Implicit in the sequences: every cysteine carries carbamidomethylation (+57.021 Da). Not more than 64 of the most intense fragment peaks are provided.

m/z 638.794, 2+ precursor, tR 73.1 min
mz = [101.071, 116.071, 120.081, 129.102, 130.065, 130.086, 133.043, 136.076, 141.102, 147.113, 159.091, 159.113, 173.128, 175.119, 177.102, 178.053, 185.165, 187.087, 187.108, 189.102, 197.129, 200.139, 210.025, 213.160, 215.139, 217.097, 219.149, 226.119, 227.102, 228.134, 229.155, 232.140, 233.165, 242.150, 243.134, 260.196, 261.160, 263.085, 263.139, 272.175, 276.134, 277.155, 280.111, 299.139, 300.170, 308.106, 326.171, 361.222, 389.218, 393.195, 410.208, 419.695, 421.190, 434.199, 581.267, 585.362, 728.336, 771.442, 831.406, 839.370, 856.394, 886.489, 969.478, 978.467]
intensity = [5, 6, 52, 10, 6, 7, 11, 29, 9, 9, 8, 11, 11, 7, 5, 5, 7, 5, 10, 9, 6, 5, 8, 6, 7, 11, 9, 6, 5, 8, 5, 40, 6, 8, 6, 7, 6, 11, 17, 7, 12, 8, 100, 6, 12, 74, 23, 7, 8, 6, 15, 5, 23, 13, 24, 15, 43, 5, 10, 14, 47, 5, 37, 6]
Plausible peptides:
#1 CFIQFFSDGR (prob. 99%)
Elemental formula: C58H81N15O16S | Backbone bonds with an ion: 7 of 9 | Protein match: phosphoglycerate mutase (2,3-diphosphoglycerate-independent) (PLOB_00025406, A0ABN8NUB7) | Observed mass: 1275.573 Da
Peak annotations: imm Q at 101.071, imm F at 120.081, a1 at 133.043, y1 at 175.119, y2 at 232.140, internal FI-CO at 233.165, internal IQ at 242.150, internal FI at 261.160, internal QF at 276.134, a2 at 280.111, b2 at 308.106, internal FIQ at 389.218, a3 at 393.195, y7-H2O²⁺ at 419.695, b3 at 421.190, y4 at 434.199, y5 at 581.267, y6 at 728.336, y7-NH3 at 839.370, y7 at 856.394, y8 at 969.478

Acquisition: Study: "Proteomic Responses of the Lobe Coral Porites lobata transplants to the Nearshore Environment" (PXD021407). The sample under study is from Porites lobata. Experimental condition: material: coral fragment; extract: host S9 post-mitochondrial protein fraction, tryptic digest. The proteins were cleaved with trypsin. For these measurements the instrument was Q Exactive and fragmentation was done by HCD.